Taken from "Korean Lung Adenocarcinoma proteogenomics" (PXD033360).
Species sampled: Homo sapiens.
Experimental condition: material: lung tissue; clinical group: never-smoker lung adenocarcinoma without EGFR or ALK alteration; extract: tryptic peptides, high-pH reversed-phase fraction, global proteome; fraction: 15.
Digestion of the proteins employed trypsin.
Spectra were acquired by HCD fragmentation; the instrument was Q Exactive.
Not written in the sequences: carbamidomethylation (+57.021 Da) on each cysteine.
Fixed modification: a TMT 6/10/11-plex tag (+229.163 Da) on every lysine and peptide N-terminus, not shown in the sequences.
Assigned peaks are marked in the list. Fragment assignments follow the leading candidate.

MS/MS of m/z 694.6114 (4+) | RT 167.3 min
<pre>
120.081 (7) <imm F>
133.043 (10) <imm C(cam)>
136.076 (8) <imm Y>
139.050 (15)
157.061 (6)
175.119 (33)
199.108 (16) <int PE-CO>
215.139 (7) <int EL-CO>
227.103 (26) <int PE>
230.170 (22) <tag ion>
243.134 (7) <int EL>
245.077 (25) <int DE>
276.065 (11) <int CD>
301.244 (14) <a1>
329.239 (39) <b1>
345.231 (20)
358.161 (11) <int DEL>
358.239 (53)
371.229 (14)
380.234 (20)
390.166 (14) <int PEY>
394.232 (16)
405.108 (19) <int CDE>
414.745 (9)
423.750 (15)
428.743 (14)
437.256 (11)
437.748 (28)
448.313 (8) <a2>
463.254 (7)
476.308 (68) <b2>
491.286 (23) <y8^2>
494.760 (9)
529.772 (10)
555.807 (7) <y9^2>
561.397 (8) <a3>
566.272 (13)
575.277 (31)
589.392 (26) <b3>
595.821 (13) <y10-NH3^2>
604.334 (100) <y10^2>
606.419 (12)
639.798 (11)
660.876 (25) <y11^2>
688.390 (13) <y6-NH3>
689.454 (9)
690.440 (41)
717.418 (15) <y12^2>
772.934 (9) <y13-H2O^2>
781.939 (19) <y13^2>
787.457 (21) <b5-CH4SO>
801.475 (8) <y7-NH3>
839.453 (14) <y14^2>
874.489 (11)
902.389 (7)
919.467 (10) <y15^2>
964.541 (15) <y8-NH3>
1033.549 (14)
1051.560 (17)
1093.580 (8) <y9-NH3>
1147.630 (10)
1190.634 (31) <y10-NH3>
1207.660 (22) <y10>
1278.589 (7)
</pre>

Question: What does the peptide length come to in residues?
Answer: The peptide is 21 residues long.

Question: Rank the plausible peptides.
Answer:
1. VFIM[Oxidation]DSCDELIPEYLNFIRGV: fairly high

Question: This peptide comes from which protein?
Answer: Heat shock protein HSP 90-beta (HSP90AB1, P08238), residues 360 to 380.

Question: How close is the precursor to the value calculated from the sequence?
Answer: Theoretical m/z = 694.6038, thus error = +10.9 ppm.

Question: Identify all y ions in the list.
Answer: y8, y9, y10, y11, y12, y13, y14 and y15.

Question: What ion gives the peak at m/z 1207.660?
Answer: m/z 1207.660 is assigned as y10, that is, the last 10 residues (PEYLNFIRGV), charge 1+.